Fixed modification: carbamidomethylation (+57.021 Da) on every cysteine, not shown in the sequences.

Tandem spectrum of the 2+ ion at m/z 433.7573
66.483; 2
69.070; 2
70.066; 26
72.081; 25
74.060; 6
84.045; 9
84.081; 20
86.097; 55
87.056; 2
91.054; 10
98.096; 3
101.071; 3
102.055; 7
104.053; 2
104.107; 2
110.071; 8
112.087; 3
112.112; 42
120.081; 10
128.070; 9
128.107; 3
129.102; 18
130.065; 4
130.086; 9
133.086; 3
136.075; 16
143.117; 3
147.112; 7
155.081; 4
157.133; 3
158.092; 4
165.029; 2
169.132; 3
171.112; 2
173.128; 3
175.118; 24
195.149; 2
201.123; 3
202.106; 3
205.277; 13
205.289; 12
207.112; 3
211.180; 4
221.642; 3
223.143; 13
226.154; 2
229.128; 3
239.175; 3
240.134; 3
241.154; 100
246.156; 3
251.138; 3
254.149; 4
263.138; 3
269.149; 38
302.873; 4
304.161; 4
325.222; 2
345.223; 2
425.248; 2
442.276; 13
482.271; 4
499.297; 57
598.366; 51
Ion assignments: y1 = 175.12; y2 = 246.16; y3 = 345.22; y4 = 442.28; y4^2 = 221.64; y5 = 499.30; y6 = 598.37; b2 = 269.15; y1-NH3 = 158.09; y2-NH3 = 229.13; y5-NH3 = 482.27; b2-H2O = 251.14; a1 = 128.07; a2 = 241.15; VA-CO internal = 143.12; GP internal = 155.08; VA internal = 171.11; VGP internal = 254.15; immonium P = 70.07; immonium V = 72.08; immonium E-H2O = 84.05; immonium L/I = 86.10; immonium E = 102.06; immonium R-NH3 = 112.09
Likeliest peptide: (+26.02)-ELVGPVAR 0.85
Mods: an acetaldehyde adduct on the N-terminus
Theoretical neutral mass: 865.5022 Da
Error: -2.4 ppm
Backbone bonds with an ion: 6 of 7
Source protein: Very long-chain specific acyl-CoA dehydrogenase, mitochondrial (Acadvl, P50544)
Residues: 105-112
Observed mass: 865.500 Da

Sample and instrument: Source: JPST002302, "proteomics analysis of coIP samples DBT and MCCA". Material from Mus musculus was analysed. Experimental condition: genotype: wild type; treatment: IgG control pull-down. The digestion used trypsin. Mass spectrometer Q Exactive, fragmentation HCD.